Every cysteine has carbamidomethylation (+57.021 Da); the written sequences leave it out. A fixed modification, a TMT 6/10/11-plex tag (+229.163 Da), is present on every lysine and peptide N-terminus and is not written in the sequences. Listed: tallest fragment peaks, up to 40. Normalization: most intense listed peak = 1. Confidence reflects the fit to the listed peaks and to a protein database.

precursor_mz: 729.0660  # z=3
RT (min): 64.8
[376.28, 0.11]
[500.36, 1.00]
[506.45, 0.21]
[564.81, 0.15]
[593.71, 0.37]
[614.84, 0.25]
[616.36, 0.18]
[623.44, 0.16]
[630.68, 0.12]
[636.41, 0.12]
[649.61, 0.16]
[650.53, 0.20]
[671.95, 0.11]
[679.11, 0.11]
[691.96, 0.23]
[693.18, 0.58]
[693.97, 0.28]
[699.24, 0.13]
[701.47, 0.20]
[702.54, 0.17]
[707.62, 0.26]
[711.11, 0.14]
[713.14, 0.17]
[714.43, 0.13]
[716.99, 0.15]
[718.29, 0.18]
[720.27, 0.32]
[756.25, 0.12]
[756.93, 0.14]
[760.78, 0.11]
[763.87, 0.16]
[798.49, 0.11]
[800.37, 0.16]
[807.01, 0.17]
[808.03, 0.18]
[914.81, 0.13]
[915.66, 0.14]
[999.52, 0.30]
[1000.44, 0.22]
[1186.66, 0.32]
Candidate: IQNSGAEAWPPGVCLK
Certainty: 90%
Lower-ranked matches: none
Modified residues: only the fixed ones
Chemical formula: C92[13C]8H159N23[15N]2O27S
Intensity explained: 34%
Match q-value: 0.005
Organism: Mus musculus
Neutral mass: 2184.176 Da
Stretches of unproven order: I1-A6, E7-W9, P10-L15
Explained peaks: y1 = 376.28 | y7^2 or b8^2 = 500.36 | b9^2 or y8^2 = 593.71 | y10^2 = 693.18 | b6 = 800.37 | y7 = 999.52 | b9 = 1186.66

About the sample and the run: Material from Mus musculus was analysed. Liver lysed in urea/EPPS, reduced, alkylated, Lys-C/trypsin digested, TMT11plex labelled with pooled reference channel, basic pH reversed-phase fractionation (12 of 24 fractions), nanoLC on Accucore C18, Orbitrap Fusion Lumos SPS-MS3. The sample: material: liver; strain: Collaborative Cross inbred strains (mixed); mixed: 10 Collaborative Cross mice of both sexes plus pooled reference channel. Proteins were digested with trypsin. The mass spectrometer used was Orbitrap Fusion Lumos, with CID as the fragmentation method. Fragment masses are of low resolution, good to about 0.5 m/z.